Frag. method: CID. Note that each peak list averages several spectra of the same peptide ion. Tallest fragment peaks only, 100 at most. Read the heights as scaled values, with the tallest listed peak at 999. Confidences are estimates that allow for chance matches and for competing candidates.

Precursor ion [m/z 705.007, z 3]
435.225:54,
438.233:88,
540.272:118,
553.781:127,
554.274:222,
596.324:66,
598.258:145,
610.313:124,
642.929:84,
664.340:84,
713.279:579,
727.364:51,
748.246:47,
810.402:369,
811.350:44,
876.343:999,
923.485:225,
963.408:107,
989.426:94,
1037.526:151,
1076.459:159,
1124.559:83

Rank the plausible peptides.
{"VPHLSEFLNSLYN[+0.9840]C[+57.0215]QYK": "near certain"}

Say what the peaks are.
internal-PHLS (435.225) | y3 (438.233) | b10-H2O^2 (553.781) | b10-NH3^2 (554.274) | y4 (598.258) | b11-H2O^2 (610.313) | y5 (713.279) | b7 (810.402) | y6 (876.343) | b8 (923.485) | y7 (989.426) | b9 (1037.526) | y8 (1076.459) | b10 (1124.559)

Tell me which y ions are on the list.
y3, y4, y5, y6, y7 and y8.

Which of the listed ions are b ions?
b7, b8, b9 and b10.

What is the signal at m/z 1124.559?
The signal at m/z 1124.559 is annotated b10: the first 10 residues (VPHLSEFLNS), charge 1+.